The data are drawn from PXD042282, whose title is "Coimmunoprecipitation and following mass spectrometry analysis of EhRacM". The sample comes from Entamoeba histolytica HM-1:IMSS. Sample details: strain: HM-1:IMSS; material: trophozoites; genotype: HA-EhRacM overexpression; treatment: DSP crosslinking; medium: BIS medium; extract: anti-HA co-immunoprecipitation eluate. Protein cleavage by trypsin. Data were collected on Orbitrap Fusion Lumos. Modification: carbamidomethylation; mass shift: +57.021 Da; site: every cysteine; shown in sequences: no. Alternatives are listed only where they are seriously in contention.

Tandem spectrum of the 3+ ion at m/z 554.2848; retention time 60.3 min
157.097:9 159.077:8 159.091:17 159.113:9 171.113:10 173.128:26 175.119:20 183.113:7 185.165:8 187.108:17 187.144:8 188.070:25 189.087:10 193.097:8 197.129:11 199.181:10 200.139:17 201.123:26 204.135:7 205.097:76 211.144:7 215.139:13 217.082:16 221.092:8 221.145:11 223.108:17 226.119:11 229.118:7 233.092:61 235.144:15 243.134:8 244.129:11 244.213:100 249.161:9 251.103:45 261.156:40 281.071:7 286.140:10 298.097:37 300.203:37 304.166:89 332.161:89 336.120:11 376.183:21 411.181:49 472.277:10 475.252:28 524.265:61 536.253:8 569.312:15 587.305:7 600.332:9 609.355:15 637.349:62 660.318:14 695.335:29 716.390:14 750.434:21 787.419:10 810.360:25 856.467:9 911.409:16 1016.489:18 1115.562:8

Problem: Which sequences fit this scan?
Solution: CHIILLTDGYVDNK
Reliability: 0.99
Close rivals: none found

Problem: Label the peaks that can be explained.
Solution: {"244.129": "y2-NH3", "261.156": "y2", "298.097": "b2", "336.120": "int(DGY)", "376.183": "y3", "411.181": "b3", "475.252": "y4", "524.265": "b4", "609.355": "a5", "637.349": "b5", "695.335": "y6", "750.434": "b6", "810.360": "y7", "911.409": "y8"}
Probably mixed in: LGDVYVNDAFGTVHR, charge 3, m/z 554.95; its peaks: b2 171.113, y1 175.119, b3 286.140, y5 569.312, y7 787.419, y9 1016.489, y10 1115.562